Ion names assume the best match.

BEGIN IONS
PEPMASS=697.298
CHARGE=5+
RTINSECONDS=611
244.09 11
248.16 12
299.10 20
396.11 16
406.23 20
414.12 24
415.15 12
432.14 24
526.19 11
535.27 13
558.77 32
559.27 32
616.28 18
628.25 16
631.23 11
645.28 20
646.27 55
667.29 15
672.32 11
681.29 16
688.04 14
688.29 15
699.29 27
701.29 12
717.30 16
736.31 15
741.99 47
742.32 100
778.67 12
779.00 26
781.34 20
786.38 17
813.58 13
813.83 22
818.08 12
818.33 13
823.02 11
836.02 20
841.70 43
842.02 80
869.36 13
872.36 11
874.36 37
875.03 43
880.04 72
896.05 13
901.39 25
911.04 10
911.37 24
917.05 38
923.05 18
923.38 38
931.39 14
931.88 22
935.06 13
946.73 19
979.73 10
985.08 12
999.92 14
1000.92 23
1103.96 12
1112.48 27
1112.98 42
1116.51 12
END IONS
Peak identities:
y2 248.16
y4 406.23
int QDGN 415.15
y5 535.27
y10++ 558.77
y10++ iso1 559.27
y11++ 616.28
b7-H2O 628.25
b7 646.27
y6 672.32
b8-H2O 699.29
b8 717.30
y20+++ 741.99
y20+++ iso1 742.32
y14++ 781.34
y7 786.38
y23+++ 841.70
y23+++ iso1 842.02
y16++ 874.36
y24+++ 880.04
y8 901.39
y17++ 931.39
y17++ iso1 931.88
y18++ 999.92
y20-NH3++ 1103.96
y20++ 1112.48
y20++ iso1 1112.98
y10 1116.51
Candidate peptides:
1) TLN(deam)GGSDAQDGNQPQHNGESNEDSKDNHEASTK	0.98
Modified residues: deamidation on N3; Source protein: PC4 and SFRS1-interacting protein (PSIP1, O75475); Position in protein: 477-509; Protein's organism: Homo sapiens; Order not shown by the fragments: T1-D7, G11-Q13, P14-Q15, G18-E19, S20-E22, S24-K25, A30-S31, T32-K33

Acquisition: organism=Homo sapiens. Conditions of this sample: strain: LoVo. Digestion: trypsin. Fragmentation | HCD.